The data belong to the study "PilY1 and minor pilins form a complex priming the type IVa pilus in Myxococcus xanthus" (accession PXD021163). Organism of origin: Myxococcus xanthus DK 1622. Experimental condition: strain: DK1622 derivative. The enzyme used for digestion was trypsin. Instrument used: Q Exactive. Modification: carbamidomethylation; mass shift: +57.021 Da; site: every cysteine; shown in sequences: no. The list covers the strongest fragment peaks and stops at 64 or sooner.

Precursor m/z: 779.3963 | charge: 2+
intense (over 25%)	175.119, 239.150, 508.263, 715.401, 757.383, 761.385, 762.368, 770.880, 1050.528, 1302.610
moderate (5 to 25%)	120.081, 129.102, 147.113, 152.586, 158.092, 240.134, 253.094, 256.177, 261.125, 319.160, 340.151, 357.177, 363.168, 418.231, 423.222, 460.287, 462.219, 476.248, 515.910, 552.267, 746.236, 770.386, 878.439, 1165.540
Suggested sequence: VRHDTAMTGEATLR
P(correct): 90%
Not ruled out: none found
Molecular formula: C63H108N22O22S
Calculated mass: 1556.7729 Da
Precursor error: +3.3 ppm
Backbone bonds with an ion: 5 of 13
Order not shown by the fragments: V1-R2, H3-D4, T5-A6, M7-E10, A11-L13
Assignments: 158.092 -> y1-NH3; 175.119 -> y1; 239.150 -> b2-NH3; 253.094 -> internal-HD; 256.177 -> b2; 460.287 -> y4; 508.263 -> b4; 770.386 -> parent-H2O++; 770.880 -> parent-NH3++; 878.439 -> y8; 1050.528 -> y10; 1302.610 -> y12